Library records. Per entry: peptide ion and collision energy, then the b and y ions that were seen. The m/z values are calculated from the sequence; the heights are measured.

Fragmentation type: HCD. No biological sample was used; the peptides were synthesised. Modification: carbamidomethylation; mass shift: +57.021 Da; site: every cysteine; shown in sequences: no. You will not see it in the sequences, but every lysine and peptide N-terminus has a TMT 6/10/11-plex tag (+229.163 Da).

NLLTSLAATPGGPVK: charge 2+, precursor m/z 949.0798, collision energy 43
```text
344.213;100 b(1)
376.276;50 y(1)
457.297;65 b(2)
570.381;35 b(3)
572.397;15 y(3)
629.418;13 y(4)
671.429;18 b(4)
686.440;8 y(5)
758.461;19 b(5)
783.493;32 y(6)
871.545;8 b(6)
884.540;4 y(7)
942.582;11 b(7)
955.577;1 y(8)
1013.619;4 b(8)
1026.615;1 y(9)
```

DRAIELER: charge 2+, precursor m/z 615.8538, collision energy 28
```text
175.119;100 y(1)
304.162;4 y(2)
345.197;21 b(1)
407.735;10 b(5)²⁺
417.246;32 y(3)
443.759;61 y(7)²⁺
464.277;5 b(6)²⁺
501.298;10 b(2)
528.798;20 b(7)²⁺
546.288;3 y(4)
572.335;3 b(3)
659.372;5 y(5)
685.419;3 b(4)
730.409;24 y(6)
814.462;28 b(5)
886.510;12 y(7)
927.546;7 b(6)
1056.589;60 b(7)
```

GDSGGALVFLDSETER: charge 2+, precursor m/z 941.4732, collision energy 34
```text
175.119;58 y(1)
287.192;11 b(1)
304.162;6 y(2)
402.219;72 b(2)
405.209;28 y(3)
489.251;11 b(3)
534.252;3 y(4)
546.272;9 b(4)
603.294;14 b(5)
621.284;100 y(5)
674.331;29 b(6)
736.311;6 y(6)
787.415;36 b(7)
849.395;4 y(7)
886.483;28 b(8)
996.463;8 y(8)
1033.552;10 b(9)
1095.532;4 y(9)
1146.636;3 b(10)
1208.616;2 y(10)
1261.663;10 b(11)
1393.696;1 y(13)
1480.728;2 y(14)
```